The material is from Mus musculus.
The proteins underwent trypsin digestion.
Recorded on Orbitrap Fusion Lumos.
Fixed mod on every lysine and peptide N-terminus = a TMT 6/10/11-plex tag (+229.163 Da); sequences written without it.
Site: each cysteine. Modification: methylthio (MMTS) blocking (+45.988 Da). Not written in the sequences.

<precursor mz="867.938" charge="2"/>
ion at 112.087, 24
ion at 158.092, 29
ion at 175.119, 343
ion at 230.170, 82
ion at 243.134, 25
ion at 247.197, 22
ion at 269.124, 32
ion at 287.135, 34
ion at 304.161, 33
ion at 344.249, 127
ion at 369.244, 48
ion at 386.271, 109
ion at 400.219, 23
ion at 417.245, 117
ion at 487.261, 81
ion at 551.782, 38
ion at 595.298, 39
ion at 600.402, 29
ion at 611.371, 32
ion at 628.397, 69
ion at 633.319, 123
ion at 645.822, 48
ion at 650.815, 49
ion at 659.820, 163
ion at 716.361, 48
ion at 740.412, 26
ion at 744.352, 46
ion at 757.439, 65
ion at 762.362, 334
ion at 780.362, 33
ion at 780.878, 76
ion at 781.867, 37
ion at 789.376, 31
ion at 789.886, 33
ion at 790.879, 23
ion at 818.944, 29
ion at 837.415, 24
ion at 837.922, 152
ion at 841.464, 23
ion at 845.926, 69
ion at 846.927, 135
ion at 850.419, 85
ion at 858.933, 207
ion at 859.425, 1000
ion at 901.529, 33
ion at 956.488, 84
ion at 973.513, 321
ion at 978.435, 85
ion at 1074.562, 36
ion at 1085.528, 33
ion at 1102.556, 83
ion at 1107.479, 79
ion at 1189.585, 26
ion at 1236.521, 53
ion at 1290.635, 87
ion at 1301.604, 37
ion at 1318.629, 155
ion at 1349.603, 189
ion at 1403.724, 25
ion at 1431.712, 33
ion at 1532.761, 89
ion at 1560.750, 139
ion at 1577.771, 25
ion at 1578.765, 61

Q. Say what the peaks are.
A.
175.119,y1
304.161,y2
417.245,y3
633.319,y5
762.362,y6
978.435,y8
1107.479,y9
1236.521,y10
1349.603,y11
386.271,b1
628.397,b3
757.439,b4
973.513,b6
487.261,b6^2
1102.556,b7
551.782,b7^2
1189.585,b8
595.298,b8^2
1318.629,b9
659.820,b9^2
1431.712,b10
716.361,b10^2
1560.750,b11
780.878,b11^2
158.092,y1-NH3
287.135,y2-NH3
400.219,y3-NH3
744.352,y6-H2O
611.371,b3-NH3
740.412,b4-NH3
841.464,b5-NH3
956.488,b6-NH3
1085.528,b7-NH3
1301.604,b9-NH3
650.815,b9-H2O^2
600.402,a3
1074.562,a7
1290.635,a9
1403.724,a10
1532.761,a11
858.933,precursor-H2O^2
859.425,precursor-NH3^2
243.134,int LE
112.087,imm. R-NH3
230.170,whole tag

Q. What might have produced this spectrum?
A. RLEETDESQ[+0.9840]LER
Match confidence: 99%

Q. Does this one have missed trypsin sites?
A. Yes, 1: after R1.